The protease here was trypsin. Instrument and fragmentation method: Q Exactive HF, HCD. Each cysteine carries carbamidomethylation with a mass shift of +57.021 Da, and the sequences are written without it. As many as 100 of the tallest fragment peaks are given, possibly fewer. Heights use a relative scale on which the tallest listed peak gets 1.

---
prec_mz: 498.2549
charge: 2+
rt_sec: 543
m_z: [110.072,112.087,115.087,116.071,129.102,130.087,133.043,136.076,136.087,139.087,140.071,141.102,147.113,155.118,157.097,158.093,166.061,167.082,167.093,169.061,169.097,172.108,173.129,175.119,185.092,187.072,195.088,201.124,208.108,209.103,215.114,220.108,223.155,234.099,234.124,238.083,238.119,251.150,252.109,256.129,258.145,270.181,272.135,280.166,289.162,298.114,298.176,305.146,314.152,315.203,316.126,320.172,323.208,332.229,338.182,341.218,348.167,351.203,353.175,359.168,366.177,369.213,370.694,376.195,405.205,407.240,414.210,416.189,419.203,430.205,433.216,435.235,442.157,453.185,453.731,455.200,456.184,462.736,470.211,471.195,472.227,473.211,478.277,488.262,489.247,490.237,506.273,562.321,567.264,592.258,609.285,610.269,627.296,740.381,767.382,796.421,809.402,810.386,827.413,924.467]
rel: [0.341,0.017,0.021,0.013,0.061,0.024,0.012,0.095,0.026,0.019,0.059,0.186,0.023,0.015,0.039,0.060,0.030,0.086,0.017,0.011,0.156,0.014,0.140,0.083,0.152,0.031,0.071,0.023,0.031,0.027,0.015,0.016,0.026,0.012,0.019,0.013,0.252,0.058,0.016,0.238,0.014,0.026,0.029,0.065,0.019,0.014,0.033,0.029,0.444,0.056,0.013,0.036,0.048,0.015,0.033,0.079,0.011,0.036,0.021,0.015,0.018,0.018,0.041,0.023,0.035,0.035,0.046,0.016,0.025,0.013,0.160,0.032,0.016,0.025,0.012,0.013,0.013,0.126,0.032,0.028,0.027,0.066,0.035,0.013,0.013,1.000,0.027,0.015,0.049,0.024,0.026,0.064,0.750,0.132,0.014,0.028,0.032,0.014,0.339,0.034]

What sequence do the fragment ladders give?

Precursor: m/z 498.2549; charge: 2+; neutral mass: 994.495 Da.

y ladder as read from the C-terminus, with water plus a proton (19.018) as the base:
y1 175.119: +156.101 = R
y(n) 289.162: +114.043 = maybe N, or G + G
y(n) 376.195: +87.033 = S
y(n) 433.216: +57.021 = G
y(n) 490.237: +57.021 = G
y(n) 627.296: +137.059 = H
y(n) 740.381: +113.085 = L/I
y(n) 827.413: +87.032 = S
y(n) 924.467: +97.054 = P
Spacing between the final y ion and MH+: 71.04 = A

Series: b; read from: N-terminus; start: a proton (1.007):
b2 169.097: +168.090 = tentatively A + P, order unknown
b3 256.129: +87.032 = S
b4 369.213: +113.084 = L/I
b5 506.273: +137.060 = H

These singly charged ions give only part of the sequence: APSLHGGS[114.043 Da]R. Leu and Ile weigh the same, so both are written L.

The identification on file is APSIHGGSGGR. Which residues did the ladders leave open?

The gap of 114.043 is GG, calculated 114.043.
The whole peptide comes to 994.494 Da, against 994.495 measured.

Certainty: secure
Fragment annotation: immonium H 110.07, immonium R-NH3 112.09, a2 141.10, internal-PS-CO 157.10, y1-NH3 158.09, internal-PS-H2O 167.08, internal-HG-CO 167.09, b2 169.10, internal-SI-CO 173.13, y1 175.12, internal-PS 185.09, internal-HG 195.09, internal-SI 201.12, y5-H2O^2 208.11, y2-NH3 215.11, internal-IH-CO 223.16, b3-H2O 238.12, internal-IH 251.15, internal-HGG 252.11, b3 256.13, y3-NH3 272.14, internal-PSI-H2O 280.17, y3 289.16, internal-PSI 298.18, y7-H2O^2 305.15, y7^2 314.15, internal-SIH-H2O 320.17, internal-SIH 338.18, a4 341.22, b4-H2O 351.20, y4-NH3 359.17, b4 369.21, y8^2 370.69, y4 376.20, y9-H2O^2 405.21, y9^2 414.21, y5-NH3 416.19, y5 433.22, internal-PSIH 435.24, y10-H2O^2 453.73, y10^2 462.74, y6-H2O 472.23, y6-NH3 473.21, a5 478.28, b5-H2O 488.26, parent-H2O^2 489.25, y6 490.24, b5 506.27, y7-H2O 609.29, y7-NH3 610.27, y7 627.30, y8 740.38, y9-H2O 809.40, y9-NH3 810.39, y9 827.41, y10 924.47